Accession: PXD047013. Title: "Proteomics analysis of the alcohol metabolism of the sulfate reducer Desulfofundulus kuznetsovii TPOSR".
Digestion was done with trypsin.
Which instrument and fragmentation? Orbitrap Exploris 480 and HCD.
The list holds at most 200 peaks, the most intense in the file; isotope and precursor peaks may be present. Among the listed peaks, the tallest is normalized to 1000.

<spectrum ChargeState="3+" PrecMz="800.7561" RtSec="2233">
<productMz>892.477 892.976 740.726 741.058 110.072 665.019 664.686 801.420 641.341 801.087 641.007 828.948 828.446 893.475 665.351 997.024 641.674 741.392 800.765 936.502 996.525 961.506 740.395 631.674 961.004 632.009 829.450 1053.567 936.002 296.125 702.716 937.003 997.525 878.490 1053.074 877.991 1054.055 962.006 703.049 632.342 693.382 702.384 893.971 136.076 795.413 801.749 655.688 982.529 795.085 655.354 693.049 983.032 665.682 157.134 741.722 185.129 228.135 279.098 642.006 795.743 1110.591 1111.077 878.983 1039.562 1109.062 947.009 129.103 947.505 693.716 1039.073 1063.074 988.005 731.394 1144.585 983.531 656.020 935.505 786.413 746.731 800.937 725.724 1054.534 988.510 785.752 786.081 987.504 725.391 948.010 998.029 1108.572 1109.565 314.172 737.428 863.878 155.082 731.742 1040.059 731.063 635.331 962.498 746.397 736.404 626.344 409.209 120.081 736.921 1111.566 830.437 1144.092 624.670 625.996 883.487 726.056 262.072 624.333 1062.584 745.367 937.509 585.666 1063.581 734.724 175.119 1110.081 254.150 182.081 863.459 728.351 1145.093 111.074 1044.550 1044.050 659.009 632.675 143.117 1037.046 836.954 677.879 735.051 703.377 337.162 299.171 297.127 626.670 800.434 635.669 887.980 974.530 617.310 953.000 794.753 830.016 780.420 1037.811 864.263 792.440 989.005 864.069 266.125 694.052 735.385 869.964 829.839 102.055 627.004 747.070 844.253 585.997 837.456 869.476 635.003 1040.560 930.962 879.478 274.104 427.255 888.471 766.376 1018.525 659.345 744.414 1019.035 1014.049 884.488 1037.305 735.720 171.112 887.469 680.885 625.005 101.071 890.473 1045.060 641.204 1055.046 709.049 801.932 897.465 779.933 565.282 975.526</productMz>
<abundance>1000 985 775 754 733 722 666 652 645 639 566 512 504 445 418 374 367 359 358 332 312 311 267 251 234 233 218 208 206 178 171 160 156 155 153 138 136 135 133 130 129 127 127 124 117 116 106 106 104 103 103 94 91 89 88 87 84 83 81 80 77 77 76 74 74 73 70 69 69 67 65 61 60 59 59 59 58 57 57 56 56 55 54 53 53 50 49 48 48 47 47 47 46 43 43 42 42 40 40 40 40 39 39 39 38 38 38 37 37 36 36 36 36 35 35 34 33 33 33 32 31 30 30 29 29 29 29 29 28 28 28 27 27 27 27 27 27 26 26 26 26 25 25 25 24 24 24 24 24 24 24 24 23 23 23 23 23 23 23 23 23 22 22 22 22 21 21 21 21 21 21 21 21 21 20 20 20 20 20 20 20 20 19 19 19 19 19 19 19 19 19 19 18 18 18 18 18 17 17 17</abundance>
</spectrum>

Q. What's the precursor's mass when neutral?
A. Neutral mass = 3 × (m/z − 1.00728) = 2399.246 Da.

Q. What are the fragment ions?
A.
182.081 → y1 +Y
296.125 → y2 +N
409.209 → y3 +I
617.310 → y5 +HA
745.367 → y6 +Q
930.962 → y15^2
987.504 → y16^2 +I
1044.050 → y17^2 +I
1108.572 → y18^2 +E
1144.092 → y19^2 +A
185.129 → b2 +LA
314.172 → b3 +E
427.255 → b4 +I
677.879 → b11^2
828.446 → b14^2 +VSD
892.477 → b15^2 +Q
961.004 → b16^2 +H
996.525 → b17^2 +A
1053.074 → b18^2 +I
1110.081 → b19^2 +N
279.098 → y2-NH3
728.351 → y6-NH3
883.487 → b15-H2O^2
157.134 → a2
794.753 → precursor-H2O^3
795.085 → precursor-NH3^3
299.171 → int(AIN)
337.162 → int(QHA)
101.071 → immonium Q
102.055 → immonium E
110.072 → immonium H
136.076 → immonium Y
111.074 → immonium H+i
297.127 → y2+i
795.413 → precursor-NH3^3+i
795.743 → precursor-NH3^3+2i
828.948 → b14^2+i
829.450 → b14^2+2i
892.976 → b15^2+i
893.475 → b15^2+2i
893.971 → b15^2+3i
961.506 → b16^2+i
962.006 → b16^2+2i
988.005 → y16^2+i
988.510 → y16^2+2i
989.005 → y16^2+3i
997.024 → b17^2+i
997.525 → b17^2+2i
998.029 → b17^2+3i
1044.550 → y17^2+i
1045.060 → y17^2+2i
1053.567 → b18^2+i
1110.591 → b19^2+i
1144.585 → y19^2+i
1145.093 → y19^2+2i

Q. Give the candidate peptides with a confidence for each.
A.
1. LAEIIMERIREVSDQHAINY: 99%

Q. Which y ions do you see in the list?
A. y1, y2, y3, y5, y6, y15, y16, y17, y18 and y19.

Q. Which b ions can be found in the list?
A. b2, b3, b4, b11, b14, b15, b16, b17, b18 and b19.

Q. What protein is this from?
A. CbiX protein (SAMN02745219_00948, A0A1M6DKB4, Desulfofundulus thermosubterraneus), residues 109 to 128.